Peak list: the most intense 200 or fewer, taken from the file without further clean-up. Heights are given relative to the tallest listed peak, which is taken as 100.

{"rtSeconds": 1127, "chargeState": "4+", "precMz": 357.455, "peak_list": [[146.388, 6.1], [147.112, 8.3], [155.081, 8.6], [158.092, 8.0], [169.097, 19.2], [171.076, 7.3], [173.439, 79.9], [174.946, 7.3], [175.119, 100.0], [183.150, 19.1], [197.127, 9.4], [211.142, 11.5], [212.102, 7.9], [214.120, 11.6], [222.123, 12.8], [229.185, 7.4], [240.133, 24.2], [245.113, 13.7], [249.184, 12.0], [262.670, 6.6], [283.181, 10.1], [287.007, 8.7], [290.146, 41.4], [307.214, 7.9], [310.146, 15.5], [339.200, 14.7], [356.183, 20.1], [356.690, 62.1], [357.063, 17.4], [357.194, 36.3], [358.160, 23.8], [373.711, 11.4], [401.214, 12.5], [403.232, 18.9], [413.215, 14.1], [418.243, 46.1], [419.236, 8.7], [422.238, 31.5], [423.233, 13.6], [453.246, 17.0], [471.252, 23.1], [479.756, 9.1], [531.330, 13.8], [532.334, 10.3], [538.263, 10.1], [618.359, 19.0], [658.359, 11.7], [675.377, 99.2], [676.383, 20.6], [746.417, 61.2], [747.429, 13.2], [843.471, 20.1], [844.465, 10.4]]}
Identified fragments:
- y1 +R, 175.119
- y2 +D, 290.146
- y3 +K, 418.243
- y4 +I, 531.330
- y5 +S, 618.359
- y6 +G, 675.377
- y7 +A, 746.417
- y7²⁺, 373.711
- y8 +P, 843.471
- y8²⁺, 422.238
- y1-NH3, 158.092
- y3-NH3, 401.214
- y6-NH3, 658.359
- internal-PA, 169.097
- internal-NP, 212.102
- internal-VN, 214.120
- y6 13C, 676.383
Ranking:
- LEKVNPAGSIKDR - 0.99
PTMs: none
Molecular formula: C61H107N19O20
Calculated monoisotopic mass: 1425.7940 Da
Backbone bonds with an ion: 8 of 12
Protein match: Cysteine synthase (cysK, Q186F0)
Taxon: Clostridioides difficile
Measured neutral mass: 1425.791 Da

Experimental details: The sample was taken from Clostridioides difficile 630. Recorded for this sample: strain: 630; material: cell lysate; extract: RNA-bait pull-down eluate (streptavidin beads). Digested with trypsin. Measured on Orbitrap Fusion (HCD).